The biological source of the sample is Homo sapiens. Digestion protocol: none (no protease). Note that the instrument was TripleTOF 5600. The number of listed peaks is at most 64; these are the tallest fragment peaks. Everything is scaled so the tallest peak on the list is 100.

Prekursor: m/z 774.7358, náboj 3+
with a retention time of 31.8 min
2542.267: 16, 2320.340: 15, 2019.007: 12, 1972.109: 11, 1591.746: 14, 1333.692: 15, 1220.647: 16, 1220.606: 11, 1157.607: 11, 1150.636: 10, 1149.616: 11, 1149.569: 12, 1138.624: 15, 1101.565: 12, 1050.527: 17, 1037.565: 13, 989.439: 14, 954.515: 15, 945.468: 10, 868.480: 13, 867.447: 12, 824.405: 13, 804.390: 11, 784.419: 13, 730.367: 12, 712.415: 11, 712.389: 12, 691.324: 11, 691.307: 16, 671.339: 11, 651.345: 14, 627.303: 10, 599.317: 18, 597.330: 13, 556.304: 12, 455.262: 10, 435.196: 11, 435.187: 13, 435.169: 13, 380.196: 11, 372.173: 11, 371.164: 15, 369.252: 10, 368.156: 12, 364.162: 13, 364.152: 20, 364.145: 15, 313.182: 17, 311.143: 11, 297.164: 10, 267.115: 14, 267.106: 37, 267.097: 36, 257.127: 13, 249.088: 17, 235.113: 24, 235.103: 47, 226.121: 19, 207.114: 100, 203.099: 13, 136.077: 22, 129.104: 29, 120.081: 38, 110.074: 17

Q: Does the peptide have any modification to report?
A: Yes, the peptide is modified: oxidation on M21.

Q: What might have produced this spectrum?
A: SFEAQGALANIAVDKANLEIM(ox)T (0.99)

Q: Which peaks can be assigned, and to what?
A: 267.097 = y(2), 380.196 = y(3), 1050.527 = y(9), 1149.569 = y(10), 1220.606 = y(11), 1333.692 = y(12), 235.103 = b(2), 364.152 = b(3), 435.187 = b(4), 691.307 = b(7), 804.390 = b(8), 989.439 = b(10), 203.099 = y(2)-CH4SO, 249.088 = y(2)-H2O, 207.114 = a(2), 257.127 = internal AQG, 313.182 = internal GALA, 120.081 = imm. F